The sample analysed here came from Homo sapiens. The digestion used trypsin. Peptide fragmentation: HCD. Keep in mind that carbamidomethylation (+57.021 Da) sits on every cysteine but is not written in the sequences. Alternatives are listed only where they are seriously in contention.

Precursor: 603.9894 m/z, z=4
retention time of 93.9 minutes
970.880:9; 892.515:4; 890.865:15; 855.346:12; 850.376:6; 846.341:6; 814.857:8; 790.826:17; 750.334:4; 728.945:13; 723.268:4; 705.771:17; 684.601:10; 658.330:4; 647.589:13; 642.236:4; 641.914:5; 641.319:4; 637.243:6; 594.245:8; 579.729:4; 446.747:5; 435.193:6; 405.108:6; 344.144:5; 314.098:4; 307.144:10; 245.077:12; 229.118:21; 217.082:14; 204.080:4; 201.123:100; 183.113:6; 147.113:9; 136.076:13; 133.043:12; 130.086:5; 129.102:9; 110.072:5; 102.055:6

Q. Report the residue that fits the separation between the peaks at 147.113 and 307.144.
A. Spacing 160.031 -> cysteine (C) with carbamidomethylation, residue mass 160.031.

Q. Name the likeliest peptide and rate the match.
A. DLDECAEGLHDCESRGMMCK
Estimated confidence: 99%
Next best: none in contention

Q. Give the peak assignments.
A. 102.06 = Imm-E | 110.07 = Imm-H | 129.10 = y1-H2O | 130.09 = y1-NH3 | 133.04 = Imm-C(cam) | 147.11 = y1 | 201.12 = a2 | 217.08 = ES internal | 229.12 = b2 | 245.08 = DE internal | 307.14 = y2 | 344.14 = b3 | 405.11 = DEC internal | 435.19 = y7^2 | 579.73 = y9^2 | 594.25 = y15^3 | 637.24 = y10^2 | 647.59 = y16^3 | 705.77 = y11^2 | 728.95 = y18^3 | 790.83 = y13^2 | 846.34 = y14-H2O^2 | 855.35 = y14^2 | 890.87 = y15^2 | 970.88 = y16^2

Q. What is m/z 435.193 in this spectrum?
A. It is y7^2 at m/z 435.193: the last 7 residues (SRGMMCK), charge 2+.

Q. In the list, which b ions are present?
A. b2 and b3.